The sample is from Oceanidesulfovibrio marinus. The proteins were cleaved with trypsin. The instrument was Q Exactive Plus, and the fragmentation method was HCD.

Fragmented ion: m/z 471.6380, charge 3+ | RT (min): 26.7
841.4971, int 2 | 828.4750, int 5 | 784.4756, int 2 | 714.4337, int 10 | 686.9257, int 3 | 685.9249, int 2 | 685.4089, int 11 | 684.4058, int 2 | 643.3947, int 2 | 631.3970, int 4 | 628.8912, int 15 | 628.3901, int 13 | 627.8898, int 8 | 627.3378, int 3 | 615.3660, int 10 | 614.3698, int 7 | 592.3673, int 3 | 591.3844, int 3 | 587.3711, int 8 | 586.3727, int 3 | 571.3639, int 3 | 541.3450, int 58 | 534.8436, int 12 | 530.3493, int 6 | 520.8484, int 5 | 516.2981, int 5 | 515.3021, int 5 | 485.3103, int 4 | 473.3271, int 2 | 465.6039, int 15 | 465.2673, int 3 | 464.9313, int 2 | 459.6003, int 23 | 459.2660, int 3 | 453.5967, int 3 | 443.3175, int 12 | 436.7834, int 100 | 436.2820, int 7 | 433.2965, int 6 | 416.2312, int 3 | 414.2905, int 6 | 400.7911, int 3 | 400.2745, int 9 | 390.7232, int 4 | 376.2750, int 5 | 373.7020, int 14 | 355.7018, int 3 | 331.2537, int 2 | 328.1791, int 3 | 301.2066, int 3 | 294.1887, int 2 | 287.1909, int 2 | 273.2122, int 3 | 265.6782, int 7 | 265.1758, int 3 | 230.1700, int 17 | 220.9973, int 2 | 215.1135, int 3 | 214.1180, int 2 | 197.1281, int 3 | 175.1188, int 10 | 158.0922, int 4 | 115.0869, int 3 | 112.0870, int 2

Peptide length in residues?
9 amino acid residues.

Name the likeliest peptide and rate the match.
(+229.16)-GK(+229.16)LDPVIGR (prob. 98%)

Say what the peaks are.
436.7834  b4^2
541.3450  y5
230.1700  whole tag
534.8436  b6^2
175.1188  y1
158.0922  y1-NH3
485.3103  b5^2
215.1135  y2-NH3
586.3727  int K(+229.16)LD
591.3844  b7^2
112.0870  Imm-R-NH3
287.1909  b1

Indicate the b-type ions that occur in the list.
b1, b4, b5, b6 and b7.